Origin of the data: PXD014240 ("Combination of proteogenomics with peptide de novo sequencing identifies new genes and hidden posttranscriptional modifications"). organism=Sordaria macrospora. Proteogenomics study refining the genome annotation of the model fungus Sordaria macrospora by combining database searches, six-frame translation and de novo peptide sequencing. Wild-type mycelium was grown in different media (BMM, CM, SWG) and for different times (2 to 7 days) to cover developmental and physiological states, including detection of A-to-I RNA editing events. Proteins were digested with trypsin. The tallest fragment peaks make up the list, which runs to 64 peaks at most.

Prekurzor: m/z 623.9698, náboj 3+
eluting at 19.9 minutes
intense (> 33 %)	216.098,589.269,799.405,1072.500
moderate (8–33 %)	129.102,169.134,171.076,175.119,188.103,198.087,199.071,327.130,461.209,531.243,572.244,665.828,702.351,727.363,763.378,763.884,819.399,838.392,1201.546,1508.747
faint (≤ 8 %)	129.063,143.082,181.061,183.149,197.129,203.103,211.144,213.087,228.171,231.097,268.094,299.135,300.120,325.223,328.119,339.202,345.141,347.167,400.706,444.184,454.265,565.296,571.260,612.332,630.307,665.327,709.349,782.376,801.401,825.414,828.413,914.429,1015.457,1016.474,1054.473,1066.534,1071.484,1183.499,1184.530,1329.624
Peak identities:
169.134,int. PV-CO
175.119,y(1)+
183.149,int. PL-CO
188.103,a(2)+
197.129,int. PV
198.087,b(2)-H2O+
199.071,b(2)-NH3+
203.103,int. TE-CO
211.144,int. PL
213.087,int. DP
216.098,b(2)+
228.171,int. VK
231.097,int. TE
325.223,int. PVK
327.130,b(3)-H2O+
339.202,int. PLQ
345.141,b(3)+
347.167,y(3)+
444.184,y(4)-NH3+
454.265,int. EPVK
461.209,y(4)+
571.260,y(5)-H2O+
572.244,y(5)-NH3+
589.269,y(5)+
612.332,int. PVKEGT
665.327,y(12)++
702.351,y(6)+
763.378,y(14)++
782.376,y(7)-NH3+
799.405,y(7)+
819.399,y(15)-NH3++
838.392,b(8)-NH3+
914.429,y(8)+
1054.473,b(10)-NH3+
1071.484,b(10)+
1072.500,y(10)+
1184.530,y(11)-NH3+
1201.546,y(11)+
1329.624,y(12)+
1508.747,y(14)-NH3+
Likeliest peptide: NTEPVKEGTDPLQNGDR (very high, 99%)
Modifications: none
Chemical formula: C76H124N24O31
Calculated mass: 1868.8864 Da
From protein: GRIP domain-containing protein (SMACR_06837, A0A8S8ZL06)
Protein positions: 115-131
Taxon: Sordaria macrospora
Order taken from the database: N1-T2, P4-V5, G8-T9, G15-D16